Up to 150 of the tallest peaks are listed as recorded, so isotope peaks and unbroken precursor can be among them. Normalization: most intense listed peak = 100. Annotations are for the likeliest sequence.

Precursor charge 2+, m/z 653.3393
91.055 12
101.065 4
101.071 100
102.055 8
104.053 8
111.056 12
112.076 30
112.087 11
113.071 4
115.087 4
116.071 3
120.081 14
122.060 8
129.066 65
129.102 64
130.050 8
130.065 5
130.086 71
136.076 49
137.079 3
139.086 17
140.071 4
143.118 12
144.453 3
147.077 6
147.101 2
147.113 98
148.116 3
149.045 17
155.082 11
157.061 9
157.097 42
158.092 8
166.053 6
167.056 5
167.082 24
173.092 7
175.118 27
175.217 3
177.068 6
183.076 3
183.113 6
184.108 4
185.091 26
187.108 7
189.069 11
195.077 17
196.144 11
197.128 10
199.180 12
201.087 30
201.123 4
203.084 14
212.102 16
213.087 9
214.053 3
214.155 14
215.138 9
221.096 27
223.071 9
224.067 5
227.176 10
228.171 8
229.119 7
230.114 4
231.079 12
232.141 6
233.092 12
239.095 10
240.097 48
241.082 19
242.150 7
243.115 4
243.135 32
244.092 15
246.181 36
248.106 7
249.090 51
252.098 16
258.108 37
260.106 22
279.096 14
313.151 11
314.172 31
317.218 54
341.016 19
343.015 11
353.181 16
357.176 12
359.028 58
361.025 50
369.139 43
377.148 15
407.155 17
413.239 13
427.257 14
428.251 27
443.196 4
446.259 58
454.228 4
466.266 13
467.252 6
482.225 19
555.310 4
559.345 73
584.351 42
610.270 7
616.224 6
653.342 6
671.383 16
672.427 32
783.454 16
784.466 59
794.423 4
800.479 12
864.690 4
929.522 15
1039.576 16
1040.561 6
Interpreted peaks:
- y1, 147.113
- y2, 246.181
- y3, 317.218
- y4, 446.259
- y5, 559.345
- y6, 672.427
- y7, 800.479
- y8, 929.522
- b2, 249.090
- b3, 377.148
- y1-H2O, 129.102
- y1-NH3, 130.086
- y2-H2O, 228.171
- y4-H2O, 428.251
- y7-NH3, 783.454
- y9-H2O, 1039.576
- y9-NH3, 1040.561
- b2-CH4SO, 185.091
- b2-H2O, 231.079
- b3-CH4SO, 313.151
- a2, 221.096
- parent++, 653.342
- IEA internal, 314.172
- IEAV internal, 413.239
- IIEA internal, 427.257
- immonium Q, 101.071
- immonium E, 102.055
- immonium M, 104.053
- y1 isotope, 148.116
Possible sequences: {"M(+15.99)TQEQIIEAVK": 0.99}
Monoisotopic mass: 1304.6646 Da | Precursor mass error: -0.4 ppm | Intensity explained: 41% | Source protein: Large ribosomal subunit protein bL12 (rplL, A0A0B6AB14) | Residues: 1-11 | Protein's organism: Priestia megaterium | Neutral mass: 1304.664 Da
Further peaks fit a co-eluting peptide: YDQILSPGVVGR/2 at m/z 652.35, with y1 175.118, y2 232.141, b2 279.096, b3 407.155, y6 584.351, y7 671.383, y8 784.466

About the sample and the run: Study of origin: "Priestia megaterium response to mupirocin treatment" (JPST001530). The sample was prepared from Priestia megaterium NBRC 15308 = ATCC 14581. Digestion of the proteins employed trypsin. Mass spectrometer: Q Exactive.